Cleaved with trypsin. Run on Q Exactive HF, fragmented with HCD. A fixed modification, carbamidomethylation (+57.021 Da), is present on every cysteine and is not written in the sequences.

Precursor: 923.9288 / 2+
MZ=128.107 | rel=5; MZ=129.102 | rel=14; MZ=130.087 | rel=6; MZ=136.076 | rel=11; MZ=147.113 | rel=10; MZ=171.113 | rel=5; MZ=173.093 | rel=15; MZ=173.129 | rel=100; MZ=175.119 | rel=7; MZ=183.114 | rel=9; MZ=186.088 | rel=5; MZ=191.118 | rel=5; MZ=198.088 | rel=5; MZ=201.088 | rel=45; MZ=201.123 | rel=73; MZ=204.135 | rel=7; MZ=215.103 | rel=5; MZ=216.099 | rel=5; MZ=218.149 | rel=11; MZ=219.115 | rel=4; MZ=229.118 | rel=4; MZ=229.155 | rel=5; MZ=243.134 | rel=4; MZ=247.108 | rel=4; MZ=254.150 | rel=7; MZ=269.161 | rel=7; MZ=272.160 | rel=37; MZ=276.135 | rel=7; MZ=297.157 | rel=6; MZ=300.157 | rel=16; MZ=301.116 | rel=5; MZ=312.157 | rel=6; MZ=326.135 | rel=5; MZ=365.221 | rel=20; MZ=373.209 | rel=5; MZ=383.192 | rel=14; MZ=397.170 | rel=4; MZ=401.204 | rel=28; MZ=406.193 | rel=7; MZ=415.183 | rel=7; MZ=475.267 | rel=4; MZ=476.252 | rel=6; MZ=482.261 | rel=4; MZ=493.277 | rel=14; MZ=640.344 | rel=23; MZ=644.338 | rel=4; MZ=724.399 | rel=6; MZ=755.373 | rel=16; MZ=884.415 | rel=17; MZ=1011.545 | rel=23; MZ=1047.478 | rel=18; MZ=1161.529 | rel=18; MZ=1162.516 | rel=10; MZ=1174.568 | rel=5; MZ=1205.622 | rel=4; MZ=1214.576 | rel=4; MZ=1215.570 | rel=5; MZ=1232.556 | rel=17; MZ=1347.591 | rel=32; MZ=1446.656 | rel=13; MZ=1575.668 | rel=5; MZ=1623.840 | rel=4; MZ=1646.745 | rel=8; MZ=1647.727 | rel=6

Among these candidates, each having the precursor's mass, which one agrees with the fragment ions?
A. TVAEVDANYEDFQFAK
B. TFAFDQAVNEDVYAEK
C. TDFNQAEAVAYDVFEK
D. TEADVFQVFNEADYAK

Result: A, TVAEVDANYEDFQFAK.

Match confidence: 99%
Matched peaks: 129.102: y1-H2O | 130.087: y1-NH3 | 136.076: Imm-Y | 147.113: y1 | 171.113: internal VA | 173.093: internal AE-CO | 173.129: a2 | 183.114: b2-H2O | 186.088: internal AN | 201.088: internal AE | 201.123: b2 | 215.103: internal VD | 218.149: y2 | 229.118: internal EV | 254.150: b3-H2O | 272.160: b3 | 276.135: internal FQ | 300.157: internal VAE | 301.116: internal DAN | 365.221: y3 | 373.209: a4 | 383.192: b4-H2O | 401.204: b4 | 415.183: internal AEVD | 475.267: y4-H2O | 476.252: y4-NH3 | 482.261: b5-H2O | 493.277: y4 | 640.344: y5 | 755.373: y6 | 884.415: y7 | 1047.478: y8 | 1161.529: y9 | 1232.556: y10 | 1347.591: y11 | 1446.656: y12 | 1646.745: y14